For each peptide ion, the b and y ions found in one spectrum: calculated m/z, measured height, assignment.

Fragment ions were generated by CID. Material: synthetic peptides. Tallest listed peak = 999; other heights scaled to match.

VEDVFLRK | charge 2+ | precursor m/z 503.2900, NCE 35
147.113(40) [y1];229.118(340) [b2]
282.187(20) [y4++];303.214(140) [y2]
331.721(90) [y5++];344.145(509) [b3]
389.235(919) [y6++];416.298(270) [y3]
430.237(50) [b7++];443.214(110) [b4]
453.756(519) [y7++];563.366(739) [y4]
590.282(80) [b5];662.435(490) [y5]
703.366(40) [b6];777.462(999) [y6]
859.467(200) [b7];906.504(100) [y7]

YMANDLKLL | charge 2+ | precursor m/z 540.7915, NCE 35
245.186(100) [y2];295.111(220) [b2]
301.200(10) [y5++];358.221(20) [y6++]
366.148(70) [b3];373.281(100) [y3]
393.740(20) [y7++];418.702(20) [b7++]
459.260(30) [y8++];475.244(130) [b8++]
480.191(50) [b4];486.365(140) [y4]
595.218(110) [b5];601.392(60) [y5]
708.302(120) [b6];715.435(190) [y6]
786.472(999) [y7];836.397(220) [b7]
917.512(50) [y8];949.481(240) [b8]

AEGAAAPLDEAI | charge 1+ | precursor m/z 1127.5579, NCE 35
471.220(40) [b6];657.345(999) [y6]
681.357(60) [b8];728.383(230) [y7]
796.384(140) [b9];799.420(40) [y8]
925.426(390) [b10];927.478(100) [y10]
996.463(539) [b11];1056.521(10) [y11]

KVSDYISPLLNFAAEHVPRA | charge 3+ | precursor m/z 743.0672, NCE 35
228.171(20) [b2];290.172(50) [y5++]
315.203(10) [b3];343.209(330) [y3]
354.693(10) [y6++];390.212(50) [y7++]
425.730(40) [y8++];430.230(130) [b4]
442.277(200) [y4];499.264(50) [y9++]
556.286(80) [y10++];558.819(30) [b10++]
579.336(250) [y5];593.293(70) [b5]
612.828(50) [y11++];615.840(50) [b11++]
669.370(20) [y12++];689.374(160) [b12++]
706.377(180) [b6];708.379(220) [y6]
717.896(360) [y13++];724.893(80) [b13++]
760.411(20) [b14++];761.412(420) [y14++]
779.416(320) [y7];793.409(100) [b7]
817.954(330) [y15++];850.453(300) [y8]
890.462(30) [b8];893.462(250) [b16++]
899.486(579) [y16++];942.996(370) [b17++]
956.999(150) [y17++];991.523(70) [b18++]
997.521(120) [y9];1000.515(999) [y18++]
1003.546(140) [b9];1050.050(549) [y19++]
1111.564(150) [y10];1116.630(80) [b10]
1224.648(40) [y11];1230.673(60) [b11]
1377.741(10) [b12];1434.785(50) [y13]
1448.778(10) [b13];1521.817(30) [y14]
1648.858(20) [b15]

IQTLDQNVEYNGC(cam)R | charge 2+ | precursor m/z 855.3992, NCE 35
242.150(20) [b2];335.150(20) [y2]
343.198(70) [b3];392.171(140) [y3]
456.282(30) [b4];506.214(330) [y4]
570.249(20) [y9++];571.309(90) [b5]
627.762(20) [y10++];669.277(559) [y5]
684.304(20) [y11++];699.367(60) [b6]
734.828(270) [y12++];798.320(999) [y6]
813.410(60) [b7];897.388(300) [y7]
912.479(270) [b8];1011.431(380) [y8]
1041.521(160) [b9];1139.490(340) [y9]
1204.584(130) [b10];1254.517(519) [y10]
1318.627(100) [b11];1367.601(210) [y11]
1375.649(20) [b12];1468.649(539) [y12]
1535.679(40) [b13]

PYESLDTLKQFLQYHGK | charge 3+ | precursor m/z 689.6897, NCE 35
261.123(90) [b2];341.193(30) [y3]
390.166(70) [b3];477.198(30) [b4]
504.257(50) [y4];510.767(20) [y8++]
524.271(10) [b9++];574.814(50) [y9++]
588.301(30) [b10++];590.282(30) [b5]
631.356(20) [y10++];632.315(110) [y5]
661.835(210) [b11++];681.880(120) [y11++]
705.309(80) [b6];718.377(10) [b12++]
739.394(120) [y12++];745.399(90) [y6]
782.406(30) [b13++];795.936(70) [y13++]
806.357(20) [b7];839.452(200) [y14++]
863.938(20) [b14++];892.468(110) [y7]
903.973(999) [y15++];919.441(50) [b8]
932.467(80) [b15++];960.978(60) [b16++]
985.505(519) [y16++];1020.526(80) [y8]
1047.536(30) [b9];1148.621(20) [y9]
1175.594(10) [b10]

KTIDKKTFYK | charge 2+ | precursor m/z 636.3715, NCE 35
310.176(58) [y2];343.234(38) [b3]
457.245(58) [y3];458.261(288) [b4]
465.258(38) [y7++];481.787(19) [b8++]
521.800(58) [y8++];558.292(38) [y4]
563.319(423) [b9++];572.324(999) [y9++]
586.356(192) [b5];686.387(96) [y5]
714.451(38) [b6];814.482(269) [y6]
815.499(135) [b7];929.509(115) [y7]
962.567(96) [b8];1042.593(96) [y8]
1125.630(154) [b9];1143.641(192) [y9]

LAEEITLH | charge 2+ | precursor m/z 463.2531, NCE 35
156.077(50) [y1];185.128(400) [b2]
269.161(90) [y2];314.171(100) [b3]
370.208(340) [y3];371.193(210) [y6++]
406.711(70) [y7++];443.214(140) [b4]
483.293(220) [y4];556.298(110) [b5]
612.335(290) [y5];657.345(20) [b6]
741.378(999) [y6];770.429(10) [b7]
812.415(160) [y7]

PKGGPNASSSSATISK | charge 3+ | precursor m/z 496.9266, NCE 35
147.113(30) [y1];226.155(120) [b2]
234.145(130) [y2];276.150(20) [b6++]
283.176(20) [b3];303.676(370) [y6++]
311.669(140) [b7++];340.198(40) [b4]
347.229(210) [y3];355.185(330) [b8++]
390.709(140) [y8++];398.701(170) [b9++]
434.225(420) [y9++];437.251(90) [b5]
442.217(230) [b10++];448.277(250) [y4]
469.743(150) [y10++];519.314(430) [y5]
521.252(80) [b12++];526.765(20) [y11++]
551.294(130) [b6];571.775(90) [b13++]
575.291(110) [y12++];603.802(40) [y13++]
606.346(849) [y6];622.331(370) [b7]
628.318(120) [b14++];632.312(120) [y14++]
671.833(70) [b15++];693.378(989) [y7]
696.360(180) [y15++];709.363(240) [b8]
780.410(999) [y8];796.395(80) [b9]
867.442(370) [y9];883.427(30) [b10]
938.479(40) [y10]

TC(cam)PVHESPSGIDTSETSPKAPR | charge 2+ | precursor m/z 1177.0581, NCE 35
343.209(20) [y3];458.207(40) [b4]
568.357(280) [y5];595.266(120) [b5]
655.389(130) [y6];679.849(20) [y13++]
724.308(290) [b6];756.436(210) [y7]
799.344(10) [b15++];811.340(240) [b7]
879.929(40) [y17++];885.479(140) [y8]
908.393(60) [b8];941.910(30) [b18++]
948.458(320) [y18++];972.511(120) [y9]
995.425(120) [b9];997.993(40) [y19++]
1005.957(40) [b19++];1041.476(40) [b20++]
1046.519(849) [y20++];1073.559(949) [y10]
1126.534(30) [y21++];1165.531(70) [b11]
1188.585(340) [y11];1280.558(609) [b12]
1358.691(140) [y13];1445.723(190) [y14]
1542.776(999) [y15];1597.680(110) [b15]
1629.808(869) [y16];1698.728(50) [b16]
1758.850(290) [y17];1785.760(40) [b17]
1895.909(120) [y18];1994.978(30) [y19]

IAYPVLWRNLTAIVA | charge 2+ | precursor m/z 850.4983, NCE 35
302.207(10) [y3];373.245(20) [y4]
474.292(20) [y5];544.313(30) [b5]
613.856(20) [b10++];628.380(10) [y11++]
657.397(90) [b6];664.380(90) [b11++]
676.906(150) [y12++];699.898(500) [b12++]
701.419(70) [y7];756.440(649) [b13++]
758.438(240) [y13++];793.956(60) [y14++]
805.974(999) [b14++];857.520(40) [y8]
999.577(60) [b8];1043.600(60) [y9]
1113.620(30) [b9];1156.684(50) [y10]
1226.704(140) [b10];1327.752(90) [b11]
1352.805(70) [y12];1398.789(160) [b12]
1511.873(50) [b13]